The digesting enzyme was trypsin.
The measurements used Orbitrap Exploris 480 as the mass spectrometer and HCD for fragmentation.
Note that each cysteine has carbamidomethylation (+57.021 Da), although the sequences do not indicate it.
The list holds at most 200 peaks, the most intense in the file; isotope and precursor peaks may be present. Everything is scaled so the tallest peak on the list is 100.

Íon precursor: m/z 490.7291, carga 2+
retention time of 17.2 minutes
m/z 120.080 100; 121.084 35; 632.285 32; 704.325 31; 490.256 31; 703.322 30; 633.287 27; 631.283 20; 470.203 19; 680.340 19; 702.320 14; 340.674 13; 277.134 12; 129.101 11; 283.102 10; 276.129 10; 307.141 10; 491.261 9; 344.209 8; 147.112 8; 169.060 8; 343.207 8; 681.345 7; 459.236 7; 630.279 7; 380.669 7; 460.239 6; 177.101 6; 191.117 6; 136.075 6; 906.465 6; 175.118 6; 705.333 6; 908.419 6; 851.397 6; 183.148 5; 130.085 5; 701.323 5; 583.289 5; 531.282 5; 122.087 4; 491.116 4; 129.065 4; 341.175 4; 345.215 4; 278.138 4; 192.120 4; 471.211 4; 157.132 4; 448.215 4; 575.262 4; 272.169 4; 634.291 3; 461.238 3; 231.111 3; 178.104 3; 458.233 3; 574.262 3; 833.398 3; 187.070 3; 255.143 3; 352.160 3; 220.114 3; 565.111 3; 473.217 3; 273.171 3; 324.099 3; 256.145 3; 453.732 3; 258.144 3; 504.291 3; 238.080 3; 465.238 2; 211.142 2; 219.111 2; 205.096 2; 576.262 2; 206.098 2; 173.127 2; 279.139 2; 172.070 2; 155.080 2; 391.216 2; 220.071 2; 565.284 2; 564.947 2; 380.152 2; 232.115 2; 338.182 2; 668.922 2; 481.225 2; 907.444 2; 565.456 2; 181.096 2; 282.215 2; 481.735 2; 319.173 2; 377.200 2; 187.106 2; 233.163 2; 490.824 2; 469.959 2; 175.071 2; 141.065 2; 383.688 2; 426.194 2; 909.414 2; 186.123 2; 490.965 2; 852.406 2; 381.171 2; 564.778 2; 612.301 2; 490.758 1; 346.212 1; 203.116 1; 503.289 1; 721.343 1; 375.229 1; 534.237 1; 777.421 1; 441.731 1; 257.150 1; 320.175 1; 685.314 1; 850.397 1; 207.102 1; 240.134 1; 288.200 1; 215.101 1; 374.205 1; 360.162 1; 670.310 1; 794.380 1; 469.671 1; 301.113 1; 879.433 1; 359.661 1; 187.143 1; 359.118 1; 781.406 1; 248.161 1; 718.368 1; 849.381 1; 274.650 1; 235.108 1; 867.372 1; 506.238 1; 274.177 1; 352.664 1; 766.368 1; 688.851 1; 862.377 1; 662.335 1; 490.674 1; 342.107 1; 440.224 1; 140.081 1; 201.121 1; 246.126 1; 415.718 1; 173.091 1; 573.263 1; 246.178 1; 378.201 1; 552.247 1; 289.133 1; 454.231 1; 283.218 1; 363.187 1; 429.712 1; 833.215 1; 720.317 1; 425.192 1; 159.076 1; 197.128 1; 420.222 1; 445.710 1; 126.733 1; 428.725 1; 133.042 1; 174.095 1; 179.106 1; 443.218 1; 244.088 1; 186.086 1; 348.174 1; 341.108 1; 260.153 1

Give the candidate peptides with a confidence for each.
EGNPIYCK (99%)

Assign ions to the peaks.
| m/z | ion |
|---|---|
| 129.101 | y1-H2O |
| 130.085 | y1-NH3 |
| 133.042 | immonium C(cam) |
| 136.075 | immonium Y |
| 147.112 | y1 |
| 159.076 | a2 |
| 169.060 | b2-H2O |
| 187.070 | b2 |
| 283.102 | b3-H2O |
| 289.133 | y2-H2O |
| 301.113 | b3 |
| 307.141 | y2 |
| 340.674 | y5++ |
| 341.175 | y5++ isotope |
| 380.152 | b4-H2O |
| 470.203 | y3 |
| 583.289 | y4 |
| 680.340 | y5 |
| 681.345 | y5 isotope |
| 794.380 | y6 |
| 851.397 | y7 |
| 852.406 | y7 isotope |

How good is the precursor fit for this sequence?
That is an error of +0.3 ppm, since the calculated m/z is 490.7289.

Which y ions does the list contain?
y1, y2, y3, y4, y5, y6 and y7.

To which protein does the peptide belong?
Catalase-2 (ctl-1, O61235), residues 222 to 229; number of other genes with the same peptide: 1.

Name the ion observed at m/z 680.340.
For m/z 680.340, the assignment is y5: the last 5 residues (PIYCK), charge 1+.